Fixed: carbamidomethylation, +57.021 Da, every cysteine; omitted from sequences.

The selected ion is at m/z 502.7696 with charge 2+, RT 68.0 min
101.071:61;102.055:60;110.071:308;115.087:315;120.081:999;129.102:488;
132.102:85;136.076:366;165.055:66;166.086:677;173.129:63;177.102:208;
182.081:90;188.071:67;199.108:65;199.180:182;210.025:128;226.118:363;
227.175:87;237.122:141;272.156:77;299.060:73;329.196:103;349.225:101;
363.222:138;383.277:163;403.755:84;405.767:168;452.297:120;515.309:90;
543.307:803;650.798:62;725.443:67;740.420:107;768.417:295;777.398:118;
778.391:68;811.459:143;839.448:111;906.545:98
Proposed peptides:
- RLLCPQAF (near certain)
Formula: C45H73N13O11S; Monoisotopic mass: 1003.5273 Da; Error: -2.7 ppm; Bonds covered: 4 of 7; Precursor neutral mass: 1003.525 Da; Residues the ladder does not order: R1-L3, P5-Q6
Ions assigned:
- 120.081: immonium F
- 543.307: b4
- 166.086: y1
- 226.118: internal PQ
- 768.417: b6
- 199.180: internal LL-CO
- 383.277: b3
- 811.459: a7
- 237.122: y2
- 839.448: b7
- 740.420: a6
- 515.309: a4
- 227.175: internal LL
- 272.156: b4^2
- 101.071: immonium Q

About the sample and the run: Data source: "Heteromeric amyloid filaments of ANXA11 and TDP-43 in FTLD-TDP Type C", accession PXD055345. Origin (species): Homo sapiens. The enzyme used for digestion was chymotrypsin. Acquired on Q Exactive Plus with HCD.